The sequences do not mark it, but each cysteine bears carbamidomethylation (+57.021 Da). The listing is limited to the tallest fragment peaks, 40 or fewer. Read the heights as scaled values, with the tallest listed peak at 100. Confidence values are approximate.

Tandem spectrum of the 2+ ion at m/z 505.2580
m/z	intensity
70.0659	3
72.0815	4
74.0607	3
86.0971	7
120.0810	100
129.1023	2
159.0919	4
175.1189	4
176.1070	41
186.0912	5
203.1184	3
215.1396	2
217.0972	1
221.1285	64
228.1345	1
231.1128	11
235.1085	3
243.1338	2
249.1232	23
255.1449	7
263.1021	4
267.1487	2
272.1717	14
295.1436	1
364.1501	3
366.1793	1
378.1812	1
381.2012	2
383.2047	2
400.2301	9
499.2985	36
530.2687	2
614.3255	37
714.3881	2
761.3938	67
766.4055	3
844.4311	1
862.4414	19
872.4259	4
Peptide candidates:
1. FTFDVQPR | very high
Mass error: -1.4 ppm
Matched intensity: 84%
Bonds covered: 7 of 7
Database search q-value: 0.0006
Assignments: {"175.1189": "y(1)", "272.1717": "y(2)", "400.2301": "y(3)", "499.2985": "y(4)", "614.3255": "y(5)", "761.3938": "y(6)", "381.2012": "y(6)++", "862.4414": "y(7)", "249.1232": "b(2)", "255.1449": "y(2)-NH3", "383.2047": "y(3)-NH3", "844.4311": "y(7)-H2O", "231.1128": "b(2)-H2O", "378.1812": "b(3)-H2O", "221.1285": "a(2)", "228.1345": "internal-VQ", "235.1085": "internal-FD-CO", "263.1021": "internal-FD", "364.1501": "internal-TFD", "70.0659": "imm P", "72.0815": "imm V", "74.0607": "imm T", "120.0810": "imm F"}

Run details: The sample derives from Methylocystis hydrogenophila. Recorded for this sample: strain: SC2; material: cells. Proteins were digested with trypsin. The spectra were recorded on Q Exactive.